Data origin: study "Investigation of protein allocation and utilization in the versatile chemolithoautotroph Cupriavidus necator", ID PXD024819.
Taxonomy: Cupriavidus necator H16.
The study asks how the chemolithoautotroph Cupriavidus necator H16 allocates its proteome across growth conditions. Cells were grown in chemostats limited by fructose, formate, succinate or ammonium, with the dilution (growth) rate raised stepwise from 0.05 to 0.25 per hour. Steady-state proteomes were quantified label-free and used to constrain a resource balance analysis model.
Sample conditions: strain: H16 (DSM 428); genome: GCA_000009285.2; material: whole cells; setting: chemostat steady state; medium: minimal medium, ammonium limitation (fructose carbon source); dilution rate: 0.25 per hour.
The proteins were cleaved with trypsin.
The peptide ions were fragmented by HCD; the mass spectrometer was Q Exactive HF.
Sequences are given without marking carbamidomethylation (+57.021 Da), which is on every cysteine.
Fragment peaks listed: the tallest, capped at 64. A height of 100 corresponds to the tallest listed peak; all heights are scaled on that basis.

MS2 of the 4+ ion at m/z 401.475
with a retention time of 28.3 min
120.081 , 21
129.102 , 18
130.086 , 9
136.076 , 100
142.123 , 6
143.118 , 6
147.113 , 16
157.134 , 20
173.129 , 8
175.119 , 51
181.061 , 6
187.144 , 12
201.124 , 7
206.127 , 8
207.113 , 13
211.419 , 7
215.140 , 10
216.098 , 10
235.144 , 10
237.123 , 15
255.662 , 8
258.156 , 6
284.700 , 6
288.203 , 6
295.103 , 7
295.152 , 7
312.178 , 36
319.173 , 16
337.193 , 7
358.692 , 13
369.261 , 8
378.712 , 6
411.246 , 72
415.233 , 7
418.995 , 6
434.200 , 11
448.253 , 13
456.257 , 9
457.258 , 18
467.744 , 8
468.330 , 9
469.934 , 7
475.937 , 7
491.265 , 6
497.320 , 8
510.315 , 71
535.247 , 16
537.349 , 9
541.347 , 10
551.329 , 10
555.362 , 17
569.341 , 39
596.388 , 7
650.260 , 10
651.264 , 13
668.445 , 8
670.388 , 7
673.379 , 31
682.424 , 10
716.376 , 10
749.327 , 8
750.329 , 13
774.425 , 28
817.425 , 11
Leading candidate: LTRPTLM(+15.99)TYVVHR
Confidence: near certain
Close rivals: none
Matched intensity: 54%
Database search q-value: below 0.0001
Taxon: Cupriavidus necator
Neutral mass: 1601.871 Da
Stretches of unproven order: L1-T2, R3-T5
Peak annotations:
136.076,Imm-Y
175.119,y_1
187.144,a_2
206.127,y_3++
215.140,b_2
255.662,y_4++
258.156,internal-TR
295.152,y_2-NH3
312.178,y_2
337.193,y_5++
378.712,y_6-H2O++
411.246,y_3
415.233,b_7++
456.257,internal-TRPT
510.315,y_4
541.347,a_5
551.329,b_5-H2O
569.341,b_5
673.379,y_5
682.424,b_6
774.425,y_6